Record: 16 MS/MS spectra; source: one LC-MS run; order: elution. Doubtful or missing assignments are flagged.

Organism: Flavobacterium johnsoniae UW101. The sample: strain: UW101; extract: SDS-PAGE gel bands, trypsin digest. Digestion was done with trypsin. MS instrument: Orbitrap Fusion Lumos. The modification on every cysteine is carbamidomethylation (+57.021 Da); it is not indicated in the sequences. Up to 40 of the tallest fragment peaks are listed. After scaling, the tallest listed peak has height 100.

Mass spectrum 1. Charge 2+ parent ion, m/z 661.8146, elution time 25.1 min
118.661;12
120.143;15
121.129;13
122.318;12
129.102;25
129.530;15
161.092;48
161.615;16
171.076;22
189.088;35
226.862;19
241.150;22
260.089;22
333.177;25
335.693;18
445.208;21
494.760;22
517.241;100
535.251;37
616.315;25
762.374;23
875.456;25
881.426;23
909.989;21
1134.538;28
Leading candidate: TSDGSLQVW[+15.9949]GEK
Assignment confidence: 40%
Other contenders: something unlisted, probability 60%
Peaks accounted for:
* 333.18 = y3
* 535.25 = y4
* 762.37 = y6
* 875.46 = y7
* 1134.54 = y10
* 189.09 = b2
* 129.10 = y1-H2O
* 517.24 = y4-H2O
* 616.32 = y5-H2O
* 171.08 = b2-H2O
* 161.09 = a2
* 260.09 = internal-SDG

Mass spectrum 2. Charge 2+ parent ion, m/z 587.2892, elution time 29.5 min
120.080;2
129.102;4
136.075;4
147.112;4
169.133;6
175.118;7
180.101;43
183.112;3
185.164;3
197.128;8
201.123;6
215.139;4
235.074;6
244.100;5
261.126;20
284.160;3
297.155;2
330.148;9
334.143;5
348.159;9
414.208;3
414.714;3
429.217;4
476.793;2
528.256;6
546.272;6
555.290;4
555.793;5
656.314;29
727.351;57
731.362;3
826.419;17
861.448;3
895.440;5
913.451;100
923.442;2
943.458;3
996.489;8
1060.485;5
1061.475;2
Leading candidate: IM[+15.9949]SVAGAYW[+3.9949]R
Assignment confidence: 90%
Intensity explained: 74%
Bond coverage: 7 of 9
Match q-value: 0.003
Source protein: Threonine--tRNA ligase (thrS, A5FP01)
Peaks accounted for:
* 175.12 = y1
* 528.26 = y3
* 656.31 = y5
* 727.35 = y6
* 826.42 = y7
* 913.45 = y8
* 1060.49 = y9
* 261.13 = b2
* 348.16 = b3
* 895.44 = y8-H2O
* 996.49 = y9-CH4SO
* 197.13 = b2-CH4SO
* 284.16 = b3-CH4SO
* 330.15 = b3-H2O
* 429.22 = b4-H2O
* 555.29 = prec-CH4SO++
* 235.07 = internal-M[+15.9949]S
* 334.14 = internal-M[+15.9949]SV
* 136.08 = imm(Y)
* 555.79 = prec-CH4SO++ isotope

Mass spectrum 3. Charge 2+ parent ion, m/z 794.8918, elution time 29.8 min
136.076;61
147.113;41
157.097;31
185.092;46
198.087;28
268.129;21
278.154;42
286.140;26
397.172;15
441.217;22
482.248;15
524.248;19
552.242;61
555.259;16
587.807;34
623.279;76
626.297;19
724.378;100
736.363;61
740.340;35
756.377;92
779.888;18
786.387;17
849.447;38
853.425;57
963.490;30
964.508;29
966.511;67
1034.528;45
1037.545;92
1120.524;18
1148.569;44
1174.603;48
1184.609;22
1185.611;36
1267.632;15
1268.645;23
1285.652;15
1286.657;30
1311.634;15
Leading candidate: [+26.0157]-SATEHAILNANYMK
Assignment confidence: 85%
Other contenders: something unlisted, probability 15%
Intensity explained: 72%
Bond coverage: 12 of 13
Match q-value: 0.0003
Source protein: Glycine dehydrogenase (decarboxylating) (gcvP, A5FMT0)
Peaks accounted for:
* 147.11 = y1
* 278.15 = y2
* 441.22 = y3
* 555.26 = y4
* 626.30 = y5
* 740.34 = y6
* 853.43 = y7
* 966.51 = y8
* 1037.55 = y9
* 1174.60 = y10
* 587.81 = y10++
* 185.09 = b2
* 286.14 = b3
* 552.24 = b5
* 623.28 = b6
* 736.36 = b7
* 849.45 = b8
* 963.49 = b9
* 482.25 = b9++
* 1034.53 = b10
* 1148.57 = b11
* 1311.63 = b12
* 268.13 = b3-H2O
* 397.17 = b4-H2O
* 157.10 = a2
* 524.25 = a5
* 786.39 = prec-NH3++
* 136.08 = imm(Y)

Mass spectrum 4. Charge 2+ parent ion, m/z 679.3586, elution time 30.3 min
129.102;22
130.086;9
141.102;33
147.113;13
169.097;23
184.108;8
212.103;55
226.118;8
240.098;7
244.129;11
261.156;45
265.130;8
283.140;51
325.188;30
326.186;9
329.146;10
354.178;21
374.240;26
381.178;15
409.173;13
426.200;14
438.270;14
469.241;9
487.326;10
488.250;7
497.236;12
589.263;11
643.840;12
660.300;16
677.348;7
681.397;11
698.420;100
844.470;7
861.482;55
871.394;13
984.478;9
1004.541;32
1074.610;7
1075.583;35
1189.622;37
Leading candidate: APNAE[+14.0157]YPNIINK
Assignment confidence: 90%
Intensity explained: 91%
Bond coverage: 10 of 11
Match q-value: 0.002
Source protein: Uncharacterized protein (Fjoh_3246, A5FEV3)
Peaks accounted for:
* 147.11 = y1
* 261.16 = y2
* 374.24 = y3
* 487.33 = y4
* 698.42 = y6
* 861.48 = y7
* 1004.54 = y8
* 1075.58 = y9
* 1189.62 = y10
* 643.84 = y11++
* 169.10 = b2
* 283.14 = b3
* 354.18 = b4
* 497.24 = b5
* 660.30 = b6
* 871.39 = b8
* 984.48 = b9
* 129.10 = y1-H2O
* 130.09 = y1-NH3
* 244.13 = y2-NH3
* 681.40 = y6-NH3
* 265.13 = b3-H2O
* 141.10 = a2
* 469.24 = a5
* 184.11 = internal-PN-CO
* 212.10 = internal-PN
* 325.19 = internal-PNI
* 329.15 = internal-NAE[+14.0157]
* 426.20 = internal-PNAE[+14.0157]
* 438.27 = internal-PNII
* 488.25 = internal-YPNI
* 589.26 = internal-PNAE[+14.0157]Y

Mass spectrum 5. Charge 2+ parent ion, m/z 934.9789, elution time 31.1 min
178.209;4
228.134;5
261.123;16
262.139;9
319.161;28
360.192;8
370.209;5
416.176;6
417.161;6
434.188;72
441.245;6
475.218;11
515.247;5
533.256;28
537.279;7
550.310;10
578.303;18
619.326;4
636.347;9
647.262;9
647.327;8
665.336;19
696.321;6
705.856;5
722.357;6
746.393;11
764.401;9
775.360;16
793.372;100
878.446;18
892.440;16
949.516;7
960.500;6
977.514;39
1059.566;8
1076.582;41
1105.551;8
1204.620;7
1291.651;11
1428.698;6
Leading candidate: AAINAHSVNVVPYVN[+0.9840]GDK
Assignment confidence: 99%
Intensity explained: 94%
Bond coverage: 13 of 17
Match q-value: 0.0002
Source protein: Hypothetical lipoprotein (Fjoh_3180, A5FF18)
Peaks accounted for:
* 262.14 = y2
* 319.16 = y3
* 434.19 = y4
* 533.26 = y5
* 696.32 = y6
* 793.37 = y7
* 892.44 = y8
* 1105.55 = y10
* 1204.62 = y11
* 1291.65 = y12
* 1428.70 = y13
* 370.21 = b4
* 441.25 = b5
* 578.30 = b6
* 665.34 = b7
* 764.40 = b8
* 878.45 = b9
* 977.51 = b10
* 1076.58 = b11
* 416.18 = y4-H2O
* 417.16 = y4-NH3
* 515.25 = y5-H2O
* 775.36 = y7-H2O
* 705.86 = y13-H2O++
* 647.33 = b7-H2O
* 746.39 = b8-H2O
* 1059.57 = b11-NH3
* 550.31 = a6
* 949.52 = a10
* 228.13 = internal-IN
* 261.12 = internal-PY
* 360.19 = internal-VPY
* 475.22 = internal-PYVN[+0.9840]
* 647.26 = internal-PYVN[+0.9840]GD

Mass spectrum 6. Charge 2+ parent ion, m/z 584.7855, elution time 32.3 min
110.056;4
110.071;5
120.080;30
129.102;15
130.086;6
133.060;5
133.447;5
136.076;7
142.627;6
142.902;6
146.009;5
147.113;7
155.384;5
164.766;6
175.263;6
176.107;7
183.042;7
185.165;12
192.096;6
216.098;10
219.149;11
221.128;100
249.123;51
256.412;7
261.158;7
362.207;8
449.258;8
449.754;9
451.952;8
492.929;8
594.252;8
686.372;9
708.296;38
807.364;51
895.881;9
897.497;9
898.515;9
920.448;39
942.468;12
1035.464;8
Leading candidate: TFLVNDW[+31.9898]NK
Assignment confidence: 90%
Intensity explained: 63%
Bond coverage: 6 of 8
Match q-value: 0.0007
Source protein: Secretion system C-terminal sorting domain-containing protein (Fjoh_2150, A5FHZ4)
Peaks accounted for:
* 147.11 = y1
* 261.16 = y2
* 594.25 = y4
* 708.30 = y5
* 807.36 = y6
* 920.45 = y7
* 249.12 = b2
* 362.21 = b3
* 129.10 = y1-H2O
* 130.09 = y1-NH3
* 221.13 = a2
* 120.08 = imm(F)

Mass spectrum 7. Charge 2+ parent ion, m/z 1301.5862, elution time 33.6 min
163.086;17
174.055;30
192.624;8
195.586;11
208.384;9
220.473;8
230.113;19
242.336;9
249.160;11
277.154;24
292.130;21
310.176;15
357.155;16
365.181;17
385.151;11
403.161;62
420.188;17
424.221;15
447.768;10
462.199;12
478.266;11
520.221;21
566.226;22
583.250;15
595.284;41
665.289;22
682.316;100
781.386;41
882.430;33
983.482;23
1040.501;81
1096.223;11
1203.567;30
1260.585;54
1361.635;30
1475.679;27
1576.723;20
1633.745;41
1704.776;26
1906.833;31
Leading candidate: W[+3.9949]TGAYLSDAGTNTGYGTTVSGNNYK
Assignment confidence: 90%
Intensity explained: 74%
Bond coverage: 19 of 24
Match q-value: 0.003
Source protein: Candidate alpha glycosidase Glycoside hydrolase family 13 (Fjoh_1208, A5FKN4)
Peaks accounted for:
* 310.18 = y2
* 424.22 = y3
* 595.28 = y5
* 682.32 = y6
* 781.39 = y7
* 882.43 = y8
* 983.48 = y9
* 1040.50 = y10
* 1203.57 = y11
* 1260.59 = y12
* 1361.64 = y13
* 1475.68 = y14
* 1576.72 = y15
* 1633.75 = y16
* 1704.78 = y17
* 1906.83 = y19
* 292.13 = b2
* 420.19 = b4
* 583.25 = b5
* 665.29 = y6-NH3
* 163.09 = a1
* 230.11 = internal-TGA
* 249.16 = internal-YL-CO
* 277.15 = internal-YL

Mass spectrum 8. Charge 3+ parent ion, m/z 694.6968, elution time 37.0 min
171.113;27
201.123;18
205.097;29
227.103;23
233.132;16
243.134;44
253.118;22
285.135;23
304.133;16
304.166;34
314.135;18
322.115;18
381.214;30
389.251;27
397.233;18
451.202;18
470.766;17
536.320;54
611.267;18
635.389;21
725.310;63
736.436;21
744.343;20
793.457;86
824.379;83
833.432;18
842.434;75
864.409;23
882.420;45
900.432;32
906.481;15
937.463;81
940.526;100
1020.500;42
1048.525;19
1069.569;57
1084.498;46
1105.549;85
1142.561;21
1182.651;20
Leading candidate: [+42.0106]-DLKPESSTLEFGTVFNKK
Assignment confidence: 75%
Other contenders: something unlisted, probability 25%
Peaks accounted for:
* 389.25 = y3
* 536.32 = y4
* 635.39 = y5
* 736.44 = y6
* 793.46 = y7
* 397.23 = y7++
* 940.53 = y8
* 470.77 = y8++
* 1069.57 = y9
* 1182.65 = y10
* 842.43 = y15++
* 906.48 = y16++
* 900.43 = b8
* 1142.56 = b10
* 833.43 = y15-H2O++
* 253.12 = b2-H2O
* 381.21 = b3-H2O
* 882.42 = b8-H2O
* 243.13 = a2
* 201.12 = internal-TV
* 205.10 = internal-FG
* 227.10 = internal-PE
* 314.14 = internal-PES

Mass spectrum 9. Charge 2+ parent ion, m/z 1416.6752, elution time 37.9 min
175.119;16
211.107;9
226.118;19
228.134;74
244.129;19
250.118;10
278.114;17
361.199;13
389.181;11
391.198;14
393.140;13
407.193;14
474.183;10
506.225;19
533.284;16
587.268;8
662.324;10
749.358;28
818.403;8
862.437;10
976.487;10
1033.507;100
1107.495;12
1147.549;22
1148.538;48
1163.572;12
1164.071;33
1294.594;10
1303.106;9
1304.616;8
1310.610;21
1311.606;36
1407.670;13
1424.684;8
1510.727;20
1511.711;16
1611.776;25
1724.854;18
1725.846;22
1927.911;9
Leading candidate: INYDKPSSSDITSLYN[+0.9840]GNISETAWR
Assignment confidence: 90%
Intensity explained: 79%
Bond coverage: 18 of 24
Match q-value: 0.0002
Peaks accounted for:
* 175.12 = y1
* 361.20 = y2
* 533.28 = y4
* 662.32 = y5
* 749.36 = y6
* 862.44 = y7
* 976.49 = y8
* 1033.51 = y9
* 1148.54 = y10
* 1311.61 = y11
* 1424.68 = y12
* 1511.71 = y13
* 1725.85 = y15
* 1927.91 = y17
* 1164.07 = y21++
* 1303.11 = y23++
* 228.13 = b2
* 391.20 = b3
* 506.23 = b4
* 818.40 = b7
* 1107.50 = b10
* 211.11 = b2-NH3
* 1407.67 = prec-H2O++
* 244.13 = internal-DK
* 250.12 = internal-NY-CO
* 278.11 = internal-NY
* 393.14 = internal-NYD
* 407.19 = internal-YDK
* 474.18 = internal-PSSSD
* 587.27 = internal-PSSSDI

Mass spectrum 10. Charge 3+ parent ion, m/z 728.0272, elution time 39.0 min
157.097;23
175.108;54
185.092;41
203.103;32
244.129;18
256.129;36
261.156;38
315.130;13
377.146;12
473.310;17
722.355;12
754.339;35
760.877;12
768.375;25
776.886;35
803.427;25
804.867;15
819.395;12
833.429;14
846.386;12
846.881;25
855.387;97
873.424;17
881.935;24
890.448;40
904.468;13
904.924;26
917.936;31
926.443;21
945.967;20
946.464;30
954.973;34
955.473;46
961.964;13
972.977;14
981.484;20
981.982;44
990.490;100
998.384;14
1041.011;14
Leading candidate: TTAENISAAQIQSQIDVLNK with a calcium ion in place of two protons (+37.947 Da); the site is not settled
Assignment confidence: 40%
Other contenders: something unlisted, probability 60%
Peaks accounted for:
* 261.16 = y2
* 473.31 = y4
* 776.89 = y14++
* 833.43 = y15++
* 890.45 = y16++
* 954.97 = y17++
* 990.49 = y18++
* 1041.01 = y19++
* 203.10 = b2
* 244.13 = y2-NH3
* 768.38 = y14-NH3++
* 881.94 = y16-NH3++
* 945.97 = y17-H2O++
* 946.46 = y17-NH3++
* 981.48 = y18-H2O++
* 981.98 = y18-NH3++
* 185.09 = b2-H2O
* 256.13 = b3-H2O
* 175.11 = a2
* 722.36 = prec-NH3+++
* 315.13 = internal-AEN
* 955.47 = y17++ isotope

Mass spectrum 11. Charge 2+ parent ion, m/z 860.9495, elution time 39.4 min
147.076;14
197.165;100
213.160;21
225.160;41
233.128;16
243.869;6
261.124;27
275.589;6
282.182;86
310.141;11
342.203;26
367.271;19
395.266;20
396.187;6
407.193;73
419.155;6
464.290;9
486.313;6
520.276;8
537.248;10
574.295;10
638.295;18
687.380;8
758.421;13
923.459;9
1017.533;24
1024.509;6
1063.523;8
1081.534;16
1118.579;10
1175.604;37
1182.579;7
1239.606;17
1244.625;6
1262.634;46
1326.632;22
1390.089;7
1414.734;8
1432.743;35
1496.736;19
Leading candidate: [+26.0157]-VVGLSGTGTTALTTNM[+15.9949]R
Assignment confidence: 85%
Other contenders: something unlisted, probability 15%
Intensity explained: 70%
Bond coverage: 10 of 16
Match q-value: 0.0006
Source protein: Peptidase family M57 (Fjoh_4241, A5FC16)
Peaks accounted for:
* 537.25 = y4
* 638.30 = y5
* 923.46 = y8
* 1024.51 = y9
* 1081.53 = y10
* 1182.58 = y11
* 1239.61 = y12
* 1326.63 = y13
* 1496.74 = y15
* 225.16 = b2
* 282.18 = b3
* 395.27 = b4
* 574.30 = y5-CH4SO
* 687.38 = y6-CH4SO
* 758.42 = y7-CH4SO
* 1017.53 = y10-CH4SO
* 1063.52 = y10-H2O
* 1118.58 = y11-CH4SO
* 1175.60 = y12-CH4SO
* 1262.63 = y13-CH4SO
* 1432.74 = y15-CH4SO
* 464.29 = b5-H2O
* 197.17 = a2
* 367.27 = a4

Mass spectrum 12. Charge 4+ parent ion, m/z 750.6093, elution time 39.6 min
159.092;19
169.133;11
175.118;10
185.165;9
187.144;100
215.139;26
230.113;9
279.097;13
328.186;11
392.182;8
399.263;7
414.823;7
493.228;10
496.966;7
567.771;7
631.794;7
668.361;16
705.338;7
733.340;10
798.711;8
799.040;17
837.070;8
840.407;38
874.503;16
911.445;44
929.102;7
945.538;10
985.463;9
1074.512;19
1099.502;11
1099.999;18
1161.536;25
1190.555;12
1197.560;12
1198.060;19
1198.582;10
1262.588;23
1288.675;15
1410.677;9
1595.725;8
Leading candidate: TLYDIPVKDTE[+14.0157]DWFTSYAGDNNHKR
Assignment confidence: 70%
Other contenders: TLYDIPVKDTED[+14.0157]WFTSYAGDNNHKR, probability 5%; TLYDIPVKD[+14.0157]TEDWFTSYAGDNNHKR, probability 5%; something unlisted, probability 20%
Localization is not certain.
Source protein: YD repeat protein (Fjoh_0606, A5FMC0)
Peaks accounted for (first sequence):
* 175.12 = y1
* 668.36 = y5
* 840.41 = y7
* 911.45 = y8
* 1074.51 = y9
* 1161.54 = y10
* 1262.59 = y11
* 631.79 = y11++
* 705.34 = y12++
* 1595.73 = y13
* 1099.50 = y18++
* 733.34 = y18+++
* 1197.56 = y20++
* 798.71 = y20+++
* 929.10 = y23+++
* 215.14 = b2
* 493.23 = b4
* 1100.00 = b19-H2O++
* 187.14 = a2
* 279.10 = internal-YD
* 392.18 = internal-LYD
* 159.09 = imm(W)
* 799.04 = y20+++ isotope
* 1198.06 = y20++ isotope

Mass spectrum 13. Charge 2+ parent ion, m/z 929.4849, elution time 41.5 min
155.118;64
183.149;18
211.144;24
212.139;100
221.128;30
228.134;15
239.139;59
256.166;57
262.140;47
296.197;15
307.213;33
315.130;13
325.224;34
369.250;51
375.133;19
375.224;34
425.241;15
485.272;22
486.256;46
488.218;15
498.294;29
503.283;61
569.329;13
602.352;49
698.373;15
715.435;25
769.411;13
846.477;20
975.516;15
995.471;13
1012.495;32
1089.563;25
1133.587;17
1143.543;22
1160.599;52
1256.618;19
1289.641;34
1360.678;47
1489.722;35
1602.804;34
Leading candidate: [+26.0157]-TKLEAEANEMLVQLDK
Assignment confidence: 85%
Other contenders: something unlisted, probability 15%
Intensity explained: 73%
Bond coverage: 13 of 15
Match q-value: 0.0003
Source protein: Hypothetical lipoprotein (Fjoh_1698, A5FJ83)
Peaks accounted for:
* 262.14 = y2
* 375.22 = y3
* 503.28 = y4
* 602.35 = y5
* 715.44 = y6
* 846.48 = y7
* 975.52 = y8
* 1089.56 = y9
* 1160.60 = y10
* 1289.64 = y11
* 1360.68 = y12
* 1489.72 = y13
* 1602.80 = y14
* 256.17 = b2
* 369.25 = b3
* 498.29 = b4
* 569.33 = b5
* 698.37 = b6
* 769.41 = b7
* 1012.50 = b9
* 1143.54 = b10
* 1256.62 = b11
* 485.27 = y4-H2O
* 486.26 = y4-NH3
* 239.14 = b2-NH3
* 995.47 = b9-NH3
* 228.13 = internal-VQ
* 315.13 = internal-EAN
* 375.13 = internal-NEM
* 488.22 = internal-NEML

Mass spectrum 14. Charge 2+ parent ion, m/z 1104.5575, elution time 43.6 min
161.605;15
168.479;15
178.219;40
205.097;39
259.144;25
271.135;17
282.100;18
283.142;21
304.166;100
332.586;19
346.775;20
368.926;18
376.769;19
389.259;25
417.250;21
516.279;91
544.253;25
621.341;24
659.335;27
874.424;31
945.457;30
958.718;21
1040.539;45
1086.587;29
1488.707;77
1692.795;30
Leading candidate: GFVIVGFPANNFASQE[+14.0157]PGTNK
Assignment confidence: 40%
Other contenders: something unlisted, probability 60%
Peaks accounted for:
* 516.28 = y5
* 659.34 = y6
* 874.42 = y8
* 945.46 = y9
* 1488.71 = y14
* 1692.80 = y16
* 205.10 = b2
* 304.17 = b3
* 417.25 = b4
* 283.14 = internal-PAN
* 544.25 = internal-PANNF

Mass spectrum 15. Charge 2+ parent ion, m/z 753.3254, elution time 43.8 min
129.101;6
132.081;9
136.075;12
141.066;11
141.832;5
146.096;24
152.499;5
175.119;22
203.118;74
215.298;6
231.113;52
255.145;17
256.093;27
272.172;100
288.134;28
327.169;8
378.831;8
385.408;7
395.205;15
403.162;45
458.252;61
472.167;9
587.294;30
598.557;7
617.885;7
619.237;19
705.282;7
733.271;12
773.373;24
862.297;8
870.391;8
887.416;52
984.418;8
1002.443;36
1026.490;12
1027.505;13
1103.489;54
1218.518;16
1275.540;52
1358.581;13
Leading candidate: [+26.0157]-FGGDTDNWEWPR
Assignment confidence: 85%
Other contenders: something unlisted, probability 15%
Intensity explained: 77%
Bond coverage: 10 of 11
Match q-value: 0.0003
Source protein: Dipeptidyl-peptidase (Fjoh_0416, A5FMW8)
Peaks accounted for:
* 175.12 = y1
* 272.17 = y2
* 458.25 = y3
* 587.29 = y4
* 773.37 = y5
* 887.42 = y6
* 1002.44 = y7
* 1103.49 = y8
* 1218.52 = y9
* 1275.54 = y10
* 231.11 = b2
* 288.13 = b3
* 403.16 = b4
* 619.24 = b6
* 255.15 = y2-NH3
* 870.39 = y6-NH3
* 146.10 = a1
* 203.12 = a2

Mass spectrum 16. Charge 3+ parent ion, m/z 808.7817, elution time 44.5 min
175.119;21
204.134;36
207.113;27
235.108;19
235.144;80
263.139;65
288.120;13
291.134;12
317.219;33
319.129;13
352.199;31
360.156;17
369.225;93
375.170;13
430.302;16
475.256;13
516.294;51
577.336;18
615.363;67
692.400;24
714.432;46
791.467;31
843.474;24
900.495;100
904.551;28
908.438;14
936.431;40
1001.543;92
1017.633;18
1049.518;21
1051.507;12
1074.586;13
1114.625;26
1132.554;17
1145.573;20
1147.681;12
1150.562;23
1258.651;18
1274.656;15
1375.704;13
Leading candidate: VYISSKN[+0.9840]DLEKEIIVFDILGK
Assignment confidence: 90%
Intensity explained: 32%
Bond coverage: 10 of 20
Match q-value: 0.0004
Source protein: Secretion system C-terminal sorting domain-containing protein (Fjoh_0547, A5FMH8)
Peaks accounted for:
* 204.13 = y2
* 317.22 = y3
* 430.30 = y4
* 692.40 = y6
* 791.47 = y7
* 904.55 = y8
* 1017.63 = y9
* 263.14 = b2
* 908.44 = b8
* 1150.56 = b10
* 1132.55 = b10-H2O
* 235.14 = a2
* 475.26 = internal-IVFD